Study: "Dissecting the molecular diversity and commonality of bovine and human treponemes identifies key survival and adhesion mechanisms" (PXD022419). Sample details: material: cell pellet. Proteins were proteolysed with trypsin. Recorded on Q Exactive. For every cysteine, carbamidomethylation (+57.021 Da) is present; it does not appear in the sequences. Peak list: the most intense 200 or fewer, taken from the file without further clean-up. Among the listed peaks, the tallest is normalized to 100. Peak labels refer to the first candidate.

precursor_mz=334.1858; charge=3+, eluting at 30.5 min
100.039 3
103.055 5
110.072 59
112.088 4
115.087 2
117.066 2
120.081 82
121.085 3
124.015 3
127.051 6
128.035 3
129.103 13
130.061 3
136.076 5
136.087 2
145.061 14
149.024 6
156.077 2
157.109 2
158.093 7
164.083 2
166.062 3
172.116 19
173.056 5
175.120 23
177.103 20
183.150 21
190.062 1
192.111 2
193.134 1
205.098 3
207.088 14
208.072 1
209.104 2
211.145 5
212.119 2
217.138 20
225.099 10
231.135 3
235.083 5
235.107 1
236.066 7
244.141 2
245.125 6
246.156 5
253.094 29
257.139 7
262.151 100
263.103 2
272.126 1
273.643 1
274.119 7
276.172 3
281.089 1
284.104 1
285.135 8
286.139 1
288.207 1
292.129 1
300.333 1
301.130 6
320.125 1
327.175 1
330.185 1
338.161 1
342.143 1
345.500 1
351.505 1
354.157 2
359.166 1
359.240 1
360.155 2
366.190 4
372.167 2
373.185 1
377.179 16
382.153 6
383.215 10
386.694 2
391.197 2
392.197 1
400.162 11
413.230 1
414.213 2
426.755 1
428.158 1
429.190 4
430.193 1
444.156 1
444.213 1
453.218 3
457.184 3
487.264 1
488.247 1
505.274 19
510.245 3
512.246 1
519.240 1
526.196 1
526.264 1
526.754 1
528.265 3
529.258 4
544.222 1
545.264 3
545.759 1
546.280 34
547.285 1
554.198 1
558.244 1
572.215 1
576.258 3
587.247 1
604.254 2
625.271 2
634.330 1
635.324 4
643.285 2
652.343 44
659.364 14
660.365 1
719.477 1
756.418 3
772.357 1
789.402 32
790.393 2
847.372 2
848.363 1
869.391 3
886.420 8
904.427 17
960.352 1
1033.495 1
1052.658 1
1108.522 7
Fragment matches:
110.072	imm(H)
112.088	imm(R-NH3)
136.076	imm(Y)
157.109	y1-H2O
158.093	y1-NH3
175.120	y1
192.111	y3 2+
217.138	a2
246.156	y2
273.643	y4 2+
330.185	y5 2+
366.190	y3-NH3
372.167	YHA internal
383.215	y3
414.213	IYH internal
529.258	y4-NH3
546.280	y4
547.285	y4 isotope
659.364	y5
660.365	y5 isotope
756.418	y6
Plausible peptides:
1. MLPIYHAR (99%)
Mods: none
Elemental formula: C46H73N13O10S
Theoretical neutral mass: 999.5324 Da
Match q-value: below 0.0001